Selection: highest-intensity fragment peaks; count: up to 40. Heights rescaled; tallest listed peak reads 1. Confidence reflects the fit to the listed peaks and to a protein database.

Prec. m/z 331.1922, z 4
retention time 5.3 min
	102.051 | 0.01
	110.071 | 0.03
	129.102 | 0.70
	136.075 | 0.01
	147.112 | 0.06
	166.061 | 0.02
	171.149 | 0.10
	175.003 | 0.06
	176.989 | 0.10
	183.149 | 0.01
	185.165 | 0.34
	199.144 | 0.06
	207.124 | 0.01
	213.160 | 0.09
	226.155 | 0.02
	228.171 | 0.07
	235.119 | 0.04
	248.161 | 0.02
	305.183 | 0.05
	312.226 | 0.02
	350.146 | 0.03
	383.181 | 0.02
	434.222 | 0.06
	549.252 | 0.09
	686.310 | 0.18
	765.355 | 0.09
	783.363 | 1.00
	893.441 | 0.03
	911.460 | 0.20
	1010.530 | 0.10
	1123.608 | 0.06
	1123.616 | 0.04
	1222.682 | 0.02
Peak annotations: 147.112 = y1 +K | 248.161 = y2 +T | 305.183 = y3 +G | 434.222 = y4 +E | 549.252 = y5 +D | 686.310 = y6 +H | 783.363 = y7 +P | 911.460 = y8 +K | 1010.530 = y9 +V | 1123.608 = y10 +I | 1222.682 = y11 +V | 199.144 = b2 +VV | 312.226 = b3 +I | 129.102 = y1-H2O | 765.355 = y7-H2O | 383.181 = y7-H2O 2+ | 893.441 = y8-H2O | 171.149 = a2 | 185.165 = internal-VI-CO | 207.124 = internal-PH-CO | 213.160 = internal-VI | 226.155 = internal-KP | 228.171 = internal-VK | 235.119 = internal-PH | 350.146 = internal-PHD | 110.071 = imm(H)
Assignment: VVIVKPHDEGTK
Chance of being right: 0.99
Other possibilities: nothing close
Calculated mass: 1320.7402 Da
Precursor error: -0.3 ppm
Explained intensity: 93%
Cleavages seen: 11 of 11

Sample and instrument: Cleaved with trypsin.